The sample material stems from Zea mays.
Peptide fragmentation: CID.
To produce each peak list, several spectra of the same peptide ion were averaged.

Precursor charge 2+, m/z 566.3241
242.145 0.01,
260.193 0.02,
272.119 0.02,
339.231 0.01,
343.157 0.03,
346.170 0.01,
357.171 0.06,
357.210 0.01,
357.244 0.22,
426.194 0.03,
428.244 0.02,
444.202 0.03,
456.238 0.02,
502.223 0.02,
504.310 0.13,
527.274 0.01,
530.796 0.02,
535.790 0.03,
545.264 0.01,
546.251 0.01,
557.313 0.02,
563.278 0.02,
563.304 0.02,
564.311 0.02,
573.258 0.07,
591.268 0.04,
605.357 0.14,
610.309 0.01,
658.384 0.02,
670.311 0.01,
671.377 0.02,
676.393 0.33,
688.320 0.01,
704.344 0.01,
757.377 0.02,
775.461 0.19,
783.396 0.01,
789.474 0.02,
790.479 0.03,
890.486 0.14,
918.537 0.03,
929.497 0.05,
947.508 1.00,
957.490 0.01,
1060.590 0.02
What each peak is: y2 +LK at 260.193, y3 +P at 357.244, y4 +F at 504.310, y5 +T at 605.357, y6 +A at 676.393, y7 +V at 775.461, y8 +D at 890.486, y9 +G at 947.508, y10 +I at 1060.590, y10²⁺ at 530.796, b3 +AIG at 242.145, b4 +D at 357.171, b5 +V at 456.238, b6 +A at 527.274, y3-H2O at 339.231, y6-H2O at 658.384, y9-H2O at 929.497, b7-H2O at 610.309, b8-H2O at 757.377, a5 at 428.244, p-H2O²⁺ at 557.313, GDV internal at 272.119, GDVA internal at 343.157, TFP internal at 346.170
Candidate peptides: {"AIGDVATFPLK": "99%"}
Explained intensity: 84%; Backbone bonds with an ion: 9 of 10; Order taken from the database: L10-K11